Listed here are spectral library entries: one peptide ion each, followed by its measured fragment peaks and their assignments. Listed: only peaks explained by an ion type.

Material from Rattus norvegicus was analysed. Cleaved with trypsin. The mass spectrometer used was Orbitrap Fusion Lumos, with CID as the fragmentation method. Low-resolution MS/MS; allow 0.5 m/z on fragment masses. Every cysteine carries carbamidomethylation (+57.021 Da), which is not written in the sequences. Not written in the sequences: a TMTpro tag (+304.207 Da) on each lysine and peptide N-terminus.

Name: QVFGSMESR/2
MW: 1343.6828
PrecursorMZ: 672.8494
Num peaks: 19
262.14 48 y2
433.24 37 b1
532.38 35 b2
651.40 16 a3
663.96 62 precursor-H2O++
666.21 14 y6
679.45 11 b3
736.45 9 b4
806.46 20 b5-NH3
813.39 39 y7
814.27 9 y7 iso1
823.46 17 b5
894.55 10 y8-H2O
912.46 41 y8
913.47 9 y8 iso1
954.46 17 b6
1083.54 100 b7
1084.55 16 b7 iso1
1170.56 12 b8
Confidence: firm

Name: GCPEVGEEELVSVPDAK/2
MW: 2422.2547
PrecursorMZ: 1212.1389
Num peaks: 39
451.45 7 y1
522.39 31 y2
637.40 2 y3
716.46 3 y4-H2O
734.48 100 y4
735.40 7 y4 iso1
748.37 8 b4
819.45 3 a5
833.52 10 y5
847.45 14 b5
902.57 2 y6-H2O
904.44 3 b6
920.56 36 y6
921.50 3 y6 iso1
1019.65 11 y7
1033.56 9 b7
1132.78 7 y8
1162.64 7 b8
1163.80 1 b8 iso1
1261.78 4 y9
1291.59 10 b9
1390.80 3 y10
1404.72 20 b10
1405.75 3 b10 iso1
1503.77 43 b11
1504.85 6 b11 iso1
1572.80 8 b12-H2O
1573.84 1 b12-H2O iso1
1576.88 9 y12
1590.83 10 b12
1591.79 2 b12 iso1
1661.87 2 a13
1671.84 65 b13-H2O
1675.89 3 y13
1689.90 19 b13
1690.96 2 b13 iso1
1901.94 16 b15
1902.87 4 b15 iso1
1972.95 3 b16
Confidence: firm